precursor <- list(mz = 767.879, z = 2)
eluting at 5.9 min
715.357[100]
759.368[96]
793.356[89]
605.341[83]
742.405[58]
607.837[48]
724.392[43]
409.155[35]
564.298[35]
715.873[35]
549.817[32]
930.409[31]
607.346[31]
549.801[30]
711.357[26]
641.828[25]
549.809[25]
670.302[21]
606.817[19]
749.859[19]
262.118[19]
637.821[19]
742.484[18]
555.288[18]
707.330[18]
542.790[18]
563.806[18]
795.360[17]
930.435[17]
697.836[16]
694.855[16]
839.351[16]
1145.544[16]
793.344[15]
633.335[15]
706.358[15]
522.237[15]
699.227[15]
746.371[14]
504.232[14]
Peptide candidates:
1) NFKSKHPSSISSES | 0.99
Modified residues: none | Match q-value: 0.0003 | Source protein: Seminal vesicle secretory protein 5 (Svs5, P30933) | Residues the ladder does not order: N1-F2, S4-K5, P7-S9, S11-E13
Interpreted peaks: b2 at 262.118 | y4 at 409.155 | y5-H2O at 504.232 | y5 at 522.237 | b10-NH3^2 at 555.288 | b10^2 at 563.806 | b5 at 605.341 | b12-H2O^2 at 641.828 | b13-H2O^2 at 706.358 | b13^2 at 715.357 | b6-H2O at 724.392 | b6 at 742.405 | p-NH3^2 at 759.368 | y8 at 793.356 | y9 at 930.409 | y11 at 1145.544

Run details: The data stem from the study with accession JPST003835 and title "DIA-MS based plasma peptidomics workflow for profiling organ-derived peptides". This sample is of Mus musculus origin. Experimental condition: material: muscle; extract: endogenous peptide extract. Data were acquired on peptides that had not been treated with a protease. Instrument of acquisition: timsTOF HT.